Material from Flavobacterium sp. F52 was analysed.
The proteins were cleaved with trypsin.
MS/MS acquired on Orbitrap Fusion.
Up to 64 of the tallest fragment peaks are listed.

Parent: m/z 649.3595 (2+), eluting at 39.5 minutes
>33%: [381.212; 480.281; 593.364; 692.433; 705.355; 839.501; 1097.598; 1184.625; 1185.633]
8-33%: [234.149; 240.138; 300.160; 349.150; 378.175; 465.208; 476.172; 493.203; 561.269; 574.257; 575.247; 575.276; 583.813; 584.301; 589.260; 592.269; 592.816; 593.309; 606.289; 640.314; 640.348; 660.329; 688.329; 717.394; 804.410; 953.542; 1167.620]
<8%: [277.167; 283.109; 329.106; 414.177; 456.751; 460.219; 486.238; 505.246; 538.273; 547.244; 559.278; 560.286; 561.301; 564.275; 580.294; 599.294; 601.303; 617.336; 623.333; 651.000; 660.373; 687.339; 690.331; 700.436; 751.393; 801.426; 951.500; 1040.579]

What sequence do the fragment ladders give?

Neutral precursor mass: 1296.704 Da, from m/z 649.3595 at charge 2+.

y series | from C-terminus | start H2O + H+ (19.018):
y? 381.212: +362.194 = a gap of unknown composition
y? 480.281: +99.069 = V
y? 593.364: +113.083 = L/I
y? 692.433: +99.069 = V
y? 839.501: +147.068 = F
y? 953.542: +114.041 = N
y? 1040.579: +87.037 = S
y? 1097.598: +57.019 = G
y? 1184.625: +87.027 = S
Between the last y ion and the whole peptide (MH+): 113.09 = L/I

Start at 1.007 (a proton) and follow the b series from the N-terminus:
b? 606.289: +605.282 = a gap of unknown composition
b? 705.355: +99.066 = V

Sequence with mass gaps: LSGSNFVLV[gap 362.194]. L = Leu or Ile.

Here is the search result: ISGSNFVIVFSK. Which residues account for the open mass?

The gap of 362.194 is FSK, calculated 362.195.
Total: 1296.708 Da calculated, 1296.704 Da from the precursor.

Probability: 0.99
Peak labels:
mz,ion
381.212,y3
480.281,y4
593.364,y5
692.433,y6
839.501,y7
953.542,y8
1040.579,y9
1097.598,y10
1184.625,y11
592.816,y11²⁺
606.289,b6
705.355,b7
583.813,y11-H2O²⁺
584.301,y11-NH3²⁺
240.138,b3-H2O
589.260,b6-NH3
687.339,b7-H2O
688.329,b7-NH3
640.348,precursor-H2O²⁺
349.150,internal SNF
1185.633,y11 isotope